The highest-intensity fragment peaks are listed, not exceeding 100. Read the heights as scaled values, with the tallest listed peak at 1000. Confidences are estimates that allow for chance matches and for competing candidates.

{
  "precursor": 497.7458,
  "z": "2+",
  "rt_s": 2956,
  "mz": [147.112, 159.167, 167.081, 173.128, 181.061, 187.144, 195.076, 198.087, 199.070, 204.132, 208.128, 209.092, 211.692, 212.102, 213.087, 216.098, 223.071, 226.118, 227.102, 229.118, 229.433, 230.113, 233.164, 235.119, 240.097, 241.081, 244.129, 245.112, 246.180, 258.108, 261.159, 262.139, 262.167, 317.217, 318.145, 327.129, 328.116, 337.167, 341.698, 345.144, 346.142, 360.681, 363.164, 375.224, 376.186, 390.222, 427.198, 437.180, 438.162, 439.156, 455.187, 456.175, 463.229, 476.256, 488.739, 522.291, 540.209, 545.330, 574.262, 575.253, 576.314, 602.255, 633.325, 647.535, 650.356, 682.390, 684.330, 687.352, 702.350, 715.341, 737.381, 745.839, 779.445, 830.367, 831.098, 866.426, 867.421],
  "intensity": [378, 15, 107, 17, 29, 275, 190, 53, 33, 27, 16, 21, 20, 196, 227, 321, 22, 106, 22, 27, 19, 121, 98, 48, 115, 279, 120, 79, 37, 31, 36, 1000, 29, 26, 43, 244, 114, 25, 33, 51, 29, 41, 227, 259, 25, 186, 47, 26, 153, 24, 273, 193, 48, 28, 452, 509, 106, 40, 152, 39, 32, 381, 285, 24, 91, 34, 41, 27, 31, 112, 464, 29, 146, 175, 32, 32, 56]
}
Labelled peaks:
y1+	147.112
y2+	262.139
y3+	375.224
y4+	522.291
y5+	650.356
y6+	737.381
y7+	866.426
b2+	258.108
b3+	345.144
y2-H2O+	244.129
y2-NH3+	245.112
y5-NH3+	633.325
y6-NH3++	360.681
b2-H2O+	240.097
b2-NH3+	241.081
b3-H2O+	327.129
b3-NH3+	328.116
b4-H2O+	455.187
b4-NH3+	456.175
b5-H2O+	602.255
b6-H2O+	715.341
b7-H2O+	830.367
a2+	230.113
prec-H2O++	488.739
int SQ-H2O	198.087
int SQ	216.098
int ID	229.118
int FI-CO	233.164
int FI	261.159
int SQF	363.164
int FID	376.186
Best hit: QESQFIDK
Chance of being right: 99%
Precursor mass error: +0.3 ppm
Intensity explained: 69%
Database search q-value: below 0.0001
Order not shown by the fragments: none
Another precursor seems to contribute: TIPHEVIGK, 2+, precursor 497.29. Ions: y2+ 204.132, y3+ 317.217, y5+ 545.330, y6+ 682.390, y7+ 779.445

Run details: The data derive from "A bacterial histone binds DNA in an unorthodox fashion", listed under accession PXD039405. The sample: organism: Bdellovibrio bacteriovorus; material: cells; extract: whole cell extract; method: Q Exactive, HCD, 120 min gradient. Protease used: trypsin. Peptide fragmentation: HCD.